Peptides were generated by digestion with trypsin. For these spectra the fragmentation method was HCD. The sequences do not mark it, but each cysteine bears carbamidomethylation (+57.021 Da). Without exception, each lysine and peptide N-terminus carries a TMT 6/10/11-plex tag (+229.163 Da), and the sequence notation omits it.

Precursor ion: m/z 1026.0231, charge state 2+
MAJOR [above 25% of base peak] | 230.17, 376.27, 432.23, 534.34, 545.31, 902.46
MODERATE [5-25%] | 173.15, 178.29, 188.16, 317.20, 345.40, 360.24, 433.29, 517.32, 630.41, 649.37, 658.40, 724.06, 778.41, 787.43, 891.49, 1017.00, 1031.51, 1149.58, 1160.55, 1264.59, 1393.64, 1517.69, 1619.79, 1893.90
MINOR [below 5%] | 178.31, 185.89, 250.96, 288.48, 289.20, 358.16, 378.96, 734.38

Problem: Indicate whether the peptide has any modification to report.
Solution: No, nothing to report.

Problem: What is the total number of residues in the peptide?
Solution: The peptide is 14 residues long.

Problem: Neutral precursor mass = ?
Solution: Applying (m/z − 1.00728) × 2 yields 2050.032 Da.

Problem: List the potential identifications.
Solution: SDLIEDEELEDTGK (prob. 0.99)

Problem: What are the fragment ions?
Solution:
cleaved tag 230.17
a(1) 289.20
b(1) 317.20
internal IED 358.16
y(1) 376.27
b(2) 432.23
y(2) 433.29
a(3) 517.32
y(3) 534.34
b(3) 545.31
y(4) 649.37
b(4) 658.40
y(5) 778.41
b(5) 787.43
y(6) 891.49
b(6) 902.46
p-H2O 2+ 1017.00
b(7) 1031.51
y(8) 1149.58
b(8) 1160.55
y(9) 1264.59
y(10) 1393.64
b(11) 1517.69
y(12) 1619.79

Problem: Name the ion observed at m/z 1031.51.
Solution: The ion observed at m/z 1031.51 is b(7). It represents the first 7 residues (SDLIEDE), charge 1+.